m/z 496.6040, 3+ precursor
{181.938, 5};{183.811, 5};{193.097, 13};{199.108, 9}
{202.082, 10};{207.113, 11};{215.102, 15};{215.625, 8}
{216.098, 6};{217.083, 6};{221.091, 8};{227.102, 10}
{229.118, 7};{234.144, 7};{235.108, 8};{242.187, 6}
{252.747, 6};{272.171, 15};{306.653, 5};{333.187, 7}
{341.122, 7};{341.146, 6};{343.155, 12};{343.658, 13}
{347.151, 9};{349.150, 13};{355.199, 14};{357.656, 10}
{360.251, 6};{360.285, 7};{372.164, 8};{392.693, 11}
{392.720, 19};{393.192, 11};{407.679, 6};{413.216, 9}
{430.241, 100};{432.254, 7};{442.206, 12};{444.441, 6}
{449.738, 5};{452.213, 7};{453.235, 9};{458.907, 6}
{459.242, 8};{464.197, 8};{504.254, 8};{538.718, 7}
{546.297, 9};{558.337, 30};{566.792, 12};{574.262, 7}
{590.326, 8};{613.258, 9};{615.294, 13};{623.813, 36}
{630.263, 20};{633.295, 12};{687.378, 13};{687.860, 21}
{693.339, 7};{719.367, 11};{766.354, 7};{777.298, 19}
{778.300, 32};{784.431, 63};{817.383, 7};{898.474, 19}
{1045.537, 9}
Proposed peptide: IKNSFNPEKPGTR
Posterior probability: 99%
Other candidates: none in contention
Mass error: +0.6 ppm
Bond coverage: 10 of 12
Protein's organism: Chlorobaculum tepidum
Residues whose order the peaks leave open: G11-R13
Explained peaks: 199.108 (int. PE-CO) | 202.082 (int. NS) | 207.113 (y4-NH3++) | 215.625 (y4++) | 227.102 (int. PE) | 235.108 (int. SF) | 242.187 (b2) | 333.187 (y3) | 341.146 (int. NPE) | 349.150 (int. NSF) | 355.199 (int. PEK) | 392.720 (y7++) | 413.216 (y4-NH3) | 430.241 (y4) | 449.738 (y8++) | 458.907 (y12+++) | 459.242 (y12+++ iso1) | 558.337 (y5) | 566.792 (y10++) | 590.326 (b5) | 615.294 (y11-NH3++) | 623.813 (y11++) | 687.378 (y6) | 687.860 (y12++) | 784.431 (y7) | 898.474 (y8) | 1045.537 (y9)

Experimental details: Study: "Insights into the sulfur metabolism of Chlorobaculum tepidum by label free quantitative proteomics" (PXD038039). The sample analysed here came from Chlorobaculum tepidum TLS. Recorded for this sample: material: whole cell lysate; time: 40 hours post incubation. Proteins were proteolysed with trypsin. For these spectra the fragmentation method was HCD.